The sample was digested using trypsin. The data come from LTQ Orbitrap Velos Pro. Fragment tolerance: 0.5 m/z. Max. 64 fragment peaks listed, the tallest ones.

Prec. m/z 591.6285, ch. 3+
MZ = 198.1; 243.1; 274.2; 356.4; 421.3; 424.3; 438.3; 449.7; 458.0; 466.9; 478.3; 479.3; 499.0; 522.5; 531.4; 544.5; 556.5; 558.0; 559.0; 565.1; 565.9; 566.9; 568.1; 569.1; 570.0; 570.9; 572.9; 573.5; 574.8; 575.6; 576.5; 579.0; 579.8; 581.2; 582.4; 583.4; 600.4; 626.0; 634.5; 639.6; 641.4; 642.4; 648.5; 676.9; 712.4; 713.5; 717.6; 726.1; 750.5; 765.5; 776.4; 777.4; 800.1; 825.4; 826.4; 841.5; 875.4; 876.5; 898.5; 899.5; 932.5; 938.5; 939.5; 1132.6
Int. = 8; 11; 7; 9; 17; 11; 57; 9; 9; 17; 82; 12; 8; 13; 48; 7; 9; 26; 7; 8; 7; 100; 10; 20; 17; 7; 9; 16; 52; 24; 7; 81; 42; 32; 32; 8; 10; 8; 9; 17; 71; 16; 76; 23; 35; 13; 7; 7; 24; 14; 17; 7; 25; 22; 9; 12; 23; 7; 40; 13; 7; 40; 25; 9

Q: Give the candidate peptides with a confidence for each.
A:
- RGM[Oxidation]LTSNVGEAYGFVR: 0.99

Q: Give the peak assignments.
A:
* 274.2 = y2
* 421.3 = y3
* 438.3 = b8²⁺
* 449.7 = y8²⁺
* 466.9 = b9²⁺
* 478.3 = y4
* 479.3 = y4 iso1
* 531.4 = b10²⁺
* 556.5 = y10²⁺
* 558.0 = b11-H2O²⁺
* 566.9 = b11²⁺
* 641.4 = y5
* 642.4 = y5 iso1
* 648.5 = b12²⁺
* 676.9 = b13²⁺
* 712.4 = y6
* 713.5 = y6 iso1
* 750.5 = b14²⁺
* 776.4 = b7
* 777.4 = b7 iso1
* 800.1 = b15²⁺ or y15-H2O²⁺
* 841.5 = y7
* 875.4 = b8
* 876.5 = b8 iso1
* 898.5 = y8
* 899.5 = y8 iso1
* 932.5 = b9
* 1132.6 = b11